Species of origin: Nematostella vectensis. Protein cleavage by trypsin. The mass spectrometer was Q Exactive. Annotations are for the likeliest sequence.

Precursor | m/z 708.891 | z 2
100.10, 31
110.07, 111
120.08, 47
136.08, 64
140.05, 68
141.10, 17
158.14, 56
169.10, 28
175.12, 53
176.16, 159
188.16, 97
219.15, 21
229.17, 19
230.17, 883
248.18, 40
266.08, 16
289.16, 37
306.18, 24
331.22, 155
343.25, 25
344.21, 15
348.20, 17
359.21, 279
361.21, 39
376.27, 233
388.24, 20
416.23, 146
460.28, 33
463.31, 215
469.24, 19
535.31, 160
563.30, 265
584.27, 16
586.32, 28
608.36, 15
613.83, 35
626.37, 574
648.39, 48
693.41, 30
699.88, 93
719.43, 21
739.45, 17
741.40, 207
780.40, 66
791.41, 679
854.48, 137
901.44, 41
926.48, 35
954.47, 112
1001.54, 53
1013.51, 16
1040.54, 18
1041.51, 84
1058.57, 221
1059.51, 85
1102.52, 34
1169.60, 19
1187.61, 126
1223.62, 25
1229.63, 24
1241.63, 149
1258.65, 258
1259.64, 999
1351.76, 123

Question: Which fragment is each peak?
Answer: 120.08 F immonium | 136.08 Y immonium | 230.17 whole tag | 331.22 a1 | 359.21 b1 | 376.27 y1 | 388.24 a2 | 416.23 b2 | 463.31 y2 | 535.31 a3 | 563.30 b3 | 608.36 y3-H2O | 626.37 y3 | 699.88 p-H2O++ | 741.40 y4 | 791.41 b5 | 854.48 y5 | 926.48 a6 | 954.47 b6 | 1001.54 y6 | 1013.51 a7 | 1041.51 b7 | 1058.57 y7

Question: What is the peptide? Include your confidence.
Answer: (+229.16)-EGFLDYSK(+229.16)
Posterior probability: 0.99